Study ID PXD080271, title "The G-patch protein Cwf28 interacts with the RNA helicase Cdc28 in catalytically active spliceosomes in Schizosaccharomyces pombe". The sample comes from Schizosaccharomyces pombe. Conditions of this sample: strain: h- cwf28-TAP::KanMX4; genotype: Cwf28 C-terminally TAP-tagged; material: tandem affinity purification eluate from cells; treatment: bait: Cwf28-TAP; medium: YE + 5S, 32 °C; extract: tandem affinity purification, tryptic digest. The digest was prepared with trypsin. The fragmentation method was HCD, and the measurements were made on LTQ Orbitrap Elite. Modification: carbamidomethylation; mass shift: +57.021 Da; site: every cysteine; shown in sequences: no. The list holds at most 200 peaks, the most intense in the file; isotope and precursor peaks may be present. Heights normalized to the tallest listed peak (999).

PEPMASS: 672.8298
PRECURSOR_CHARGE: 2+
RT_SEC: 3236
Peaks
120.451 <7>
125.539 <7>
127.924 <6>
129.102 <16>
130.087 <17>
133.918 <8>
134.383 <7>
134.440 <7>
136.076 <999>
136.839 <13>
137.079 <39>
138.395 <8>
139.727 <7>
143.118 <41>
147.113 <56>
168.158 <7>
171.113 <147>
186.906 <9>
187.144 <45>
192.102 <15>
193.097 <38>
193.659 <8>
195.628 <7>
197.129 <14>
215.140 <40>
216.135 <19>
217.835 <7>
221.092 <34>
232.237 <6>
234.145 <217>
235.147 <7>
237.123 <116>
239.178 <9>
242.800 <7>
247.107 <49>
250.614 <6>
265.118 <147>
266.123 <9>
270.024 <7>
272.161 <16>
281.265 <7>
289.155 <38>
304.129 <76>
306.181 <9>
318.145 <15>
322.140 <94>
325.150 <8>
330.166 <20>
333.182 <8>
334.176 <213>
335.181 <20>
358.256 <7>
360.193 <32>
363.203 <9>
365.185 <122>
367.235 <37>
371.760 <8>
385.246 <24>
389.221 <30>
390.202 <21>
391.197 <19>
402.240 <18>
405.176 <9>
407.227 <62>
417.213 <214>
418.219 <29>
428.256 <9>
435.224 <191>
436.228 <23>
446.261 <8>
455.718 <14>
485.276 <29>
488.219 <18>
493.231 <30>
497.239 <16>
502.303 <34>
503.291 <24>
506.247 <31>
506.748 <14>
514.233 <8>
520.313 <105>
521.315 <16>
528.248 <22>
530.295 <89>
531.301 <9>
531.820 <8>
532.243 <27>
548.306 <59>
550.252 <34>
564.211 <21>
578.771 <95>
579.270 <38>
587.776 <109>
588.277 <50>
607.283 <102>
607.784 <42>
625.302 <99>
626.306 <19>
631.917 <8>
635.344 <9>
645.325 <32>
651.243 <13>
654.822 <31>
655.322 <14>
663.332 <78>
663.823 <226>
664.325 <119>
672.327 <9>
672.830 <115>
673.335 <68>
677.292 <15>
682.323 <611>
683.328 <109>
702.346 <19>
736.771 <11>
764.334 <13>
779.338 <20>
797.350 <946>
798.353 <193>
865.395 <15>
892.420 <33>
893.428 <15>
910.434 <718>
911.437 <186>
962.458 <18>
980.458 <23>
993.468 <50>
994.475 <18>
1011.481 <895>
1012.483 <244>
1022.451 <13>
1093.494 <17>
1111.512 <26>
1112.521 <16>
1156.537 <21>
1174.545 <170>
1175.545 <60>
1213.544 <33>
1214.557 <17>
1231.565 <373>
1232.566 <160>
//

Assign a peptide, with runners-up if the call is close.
{"LGYTLDGPYMSK": "99%"}

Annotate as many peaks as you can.
147.113 is y1, 234.145 is y2, 365.185 is y3, 528.248 is y4, 625.302 is y5, 682.323 is y6, 797.350 is y7, 910.434 is y8, 455.718 is y8(2+), 1011.481 is y9, 506.247 is y9(2+), 1174.545 is y10, 587.776 is y10(2+), 1231.565 is y11, 171.113 is b2, 334.176 is b3, 435.224 is b4, 548.306 is b5, 663.332 is b6, 1111.512 is b10, 129.102 is y1-H2O, 130.087 is y1-NH3, 216.135 is y2-H2O, 779.338 is y7-H2O, 892.420 is y8-H2O, 993.468 is y9-H2O, 497.239 is y9-H2O(2+), 1156.537 is y10-H2O, 578.771 is y10-H2O(2+), 417.213 is b4-H2O, 530.295 is b5-H2O, 645.325 is b6-H2O, 702.346 is b7-H2O, 962.458 is b9-H2O, 1093.494 is b10-H2O, 143.118 is a2, 306.181 is a3, 407.227 is a4, 520.313 is a5, 635.344 is a6, 663.823 is precursor-H2O(2+), 672.830 is precursor(2+), 187.144 is TL-CO internal, 193.097 is GY-CO internal, 197.129 is TL-H2O internal, 215.140 is TL internal, 221.092 is GY internal, 237.123 is YT-CO internal, 247.107 is YT-H2O internal, 265.118 is YT internal, 304.129 is GYT-H2O internal, 318.145 is GPY internal, 322.140 is GYT internal, 330.166 is TLD internal, 493.231 is YTLD internal, 136.076 is Imm-Y, 137.079 is Imm-Y isotope, 235.147 is y2 isotope, 266.123 is YT internal isotope, 335.181 is b3 isotope, 418.219 is b4-H2O isotope, 436.228 is b4 isotope, 506.748 is y9(2+) isotope, 521.315 is a5 isotope, 531.301 is b5-H2O isotope, 579.270 is y10-H2O(2+) isotope, 588.277 is y10(2+) isotope, 626.306 is y5 isotope, 664.325 is precursor-H2O(2+) isotope, 673.335 is precursor(2+) isotope, 683.328 is y6 isotope, 798.353 is y7 isotope, 893.428 is y8-H2O isotope, 911.437 is y8 isotope, 994.475 is y9-H2O isotope, 1012.483 is y9 isotope, 1112.521 is b10 isotope, 1175.545 is y10 isotope, 1232.566 is y11 isotope

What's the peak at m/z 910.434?
You are looking at y8 at m/z 910.434, which corresponds to the last 8 residues (LDGPYMSK), charge 1+.

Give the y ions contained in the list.
y1, y2, y3, y4, y5, y6, y7, y8, y9, y10 and y11.